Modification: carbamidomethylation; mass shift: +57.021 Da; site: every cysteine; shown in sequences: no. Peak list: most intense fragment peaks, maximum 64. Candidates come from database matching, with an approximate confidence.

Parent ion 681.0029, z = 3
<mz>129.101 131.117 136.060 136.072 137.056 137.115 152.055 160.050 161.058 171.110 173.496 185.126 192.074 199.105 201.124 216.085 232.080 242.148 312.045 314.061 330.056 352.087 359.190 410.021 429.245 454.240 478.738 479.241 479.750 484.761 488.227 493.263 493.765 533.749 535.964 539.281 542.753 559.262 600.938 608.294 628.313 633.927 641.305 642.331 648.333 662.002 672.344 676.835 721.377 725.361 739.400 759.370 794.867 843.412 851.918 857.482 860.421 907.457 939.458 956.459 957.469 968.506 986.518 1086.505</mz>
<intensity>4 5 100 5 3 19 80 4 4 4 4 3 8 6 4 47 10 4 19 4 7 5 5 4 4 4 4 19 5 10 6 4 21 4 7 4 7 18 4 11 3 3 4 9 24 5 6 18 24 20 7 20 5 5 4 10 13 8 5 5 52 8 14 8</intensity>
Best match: LSR(+10)GDS(ph)LK(+8)EPTSIAESSR(+10) [0.95]
Modified residues: a heavy SILAC label on R3, phosphorylation on S6, a heavy SILAC label on K8 and a heavy SILAC label on R18 | Theoretical neutral mass: 2039.9883 Da | Intensity explained: 38% | Bond coverage: 11 of 17 | Protein's organism: Homo sapiens | Measured neutral mass: 2039.987 Da | Residues the ladder does not order: L1-S2, R3-D5, S6-K8
Peaks accounted for: y(1) at 185.126, b(2) at 201.124, y(3) at 359.190, b(8)-H3PO4^2+ at 429.245, y(9)^2+ at 479.241, y(9)^2+ M+1 at 479.750, y(4) at 488.227, b(9)-H3PO4^2+ at 493.765, b(9)-H2O^2+ at 533.749, b(5) at 539.281, b(9)^2+ at 542.753, y(5) at 559.262, b(6)-H3PO4 at 608.294, p-H3PO4^3+ at 648.333, y(6) at 672.344, b(7)-H3PO4 at 721.377, y(7) at 759.370, y(8)-NH3 at 843.412, b(8)-H3PO4 at 857.482, y(8) at 860.421, y(9)-H2O at 939.458, y(9) at 957.469, b(9)-H3PO4 at 986.518, y(10) at 1086.505

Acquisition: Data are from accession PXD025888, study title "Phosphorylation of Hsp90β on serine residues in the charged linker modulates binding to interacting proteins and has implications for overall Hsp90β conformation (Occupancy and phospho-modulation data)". Taxon: Homo sapiens. Acquisition instrument: Orbitrap Fusion.